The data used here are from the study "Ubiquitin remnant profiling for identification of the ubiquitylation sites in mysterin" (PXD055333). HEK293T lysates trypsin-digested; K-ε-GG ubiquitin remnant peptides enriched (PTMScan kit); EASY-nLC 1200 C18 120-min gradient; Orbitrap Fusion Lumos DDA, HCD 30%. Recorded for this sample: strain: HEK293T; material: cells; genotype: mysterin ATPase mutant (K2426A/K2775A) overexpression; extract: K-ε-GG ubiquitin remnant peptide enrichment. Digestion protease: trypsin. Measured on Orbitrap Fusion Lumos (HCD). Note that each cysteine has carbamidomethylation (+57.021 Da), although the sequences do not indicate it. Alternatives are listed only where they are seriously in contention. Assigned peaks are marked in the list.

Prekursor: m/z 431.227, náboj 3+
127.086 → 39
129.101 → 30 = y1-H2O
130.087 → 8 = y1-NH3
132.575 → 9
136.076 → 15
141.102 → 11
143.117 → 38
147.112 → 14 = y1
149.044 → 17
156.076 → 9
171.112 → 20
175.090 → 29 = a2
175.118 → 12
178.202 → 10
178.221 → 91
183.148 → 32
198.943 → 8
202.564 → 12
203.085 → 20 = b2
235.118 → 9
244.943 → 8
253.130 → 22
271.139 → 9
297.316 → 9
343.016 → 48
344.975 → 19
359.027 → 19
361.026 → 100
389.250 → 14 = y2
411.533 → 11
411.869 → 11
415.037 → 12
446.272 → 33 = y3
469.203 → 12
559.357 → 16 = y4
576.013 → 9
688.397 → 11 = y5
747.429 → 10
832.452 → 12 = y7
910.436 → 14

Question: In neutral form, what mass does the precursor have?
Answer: 1290.659 Da, obtained as 3 × (m/z − 1.00728).

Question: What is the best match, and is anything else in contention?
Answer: AMVASGSELGK[GG]K, 99%

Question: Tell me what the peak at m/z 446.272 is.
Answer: At m/z 446.272: y3, corresponding to the last 3 residues (GKK), charge 1+.

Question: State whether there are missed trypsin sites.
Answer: No missed cleavages.

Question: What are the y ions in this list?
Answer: y1, y2, y3, y4, y5 and y7.

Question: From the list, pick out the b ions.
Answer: b2.